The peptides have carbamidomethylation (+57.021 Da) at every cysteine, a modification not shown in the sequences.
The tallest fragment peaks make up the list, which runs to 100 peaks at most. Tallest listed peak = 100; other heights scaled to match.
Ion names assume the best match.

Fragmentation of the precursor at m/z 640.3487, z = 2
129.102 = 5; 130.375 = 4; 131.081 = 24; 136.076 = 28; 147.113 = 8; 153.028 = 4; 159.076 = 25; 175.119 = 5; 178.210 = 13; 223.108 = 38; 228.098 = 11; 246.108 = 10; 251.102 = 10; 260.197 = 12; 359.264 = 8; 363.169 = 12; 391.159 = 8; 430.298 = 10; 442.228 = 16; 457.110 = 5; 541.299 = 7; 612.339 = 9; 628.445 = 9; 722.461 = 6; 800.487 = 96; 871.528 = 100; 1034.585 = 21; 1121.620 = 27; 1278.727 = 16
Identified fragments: y1 (147.113) | y2 (260.197) | y3 (359.264) | y4 (430.298) | y6 (628.445) | y8 (800.487) | y9 (871.528) | y10 (1034.585) | y11 (1121.620) | b2 (159.076) | b3 (246.108) | y1-H2O (129.102) | b3-H2O (228.098) | b4-H2O (391.159) | a2 (131.081) | int. SY-CO (223.108) | int. SY (251.102) | imm(Y) (136.076)
Candidate peptides:
* SASYAGDVVAVIK (confident)
Modified residues: none | Monoisotopic mass: 1278.6820 Da

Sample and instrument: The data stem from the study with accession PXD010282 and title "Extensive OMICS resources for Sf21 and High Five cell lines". The study covers Spodoptera frugiperda and Trichoplusia ni. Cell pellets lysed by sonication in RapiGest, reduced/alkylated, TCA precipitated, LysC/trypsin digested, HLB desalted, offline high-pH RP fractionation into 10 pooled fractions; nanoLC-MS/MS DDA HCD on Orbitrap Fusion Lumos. The sample: strain: High Five; material: cells; extract: tryptic peptides, high pH reversed-phase prefractionated; method: MaxQuant Andromeda peak list, HCD FTMS. Proteolysis was carried out with trypsin. These are deconvoluted peaks, so an ion of higher charge, the precursor included, can appear at its 1+ m/z.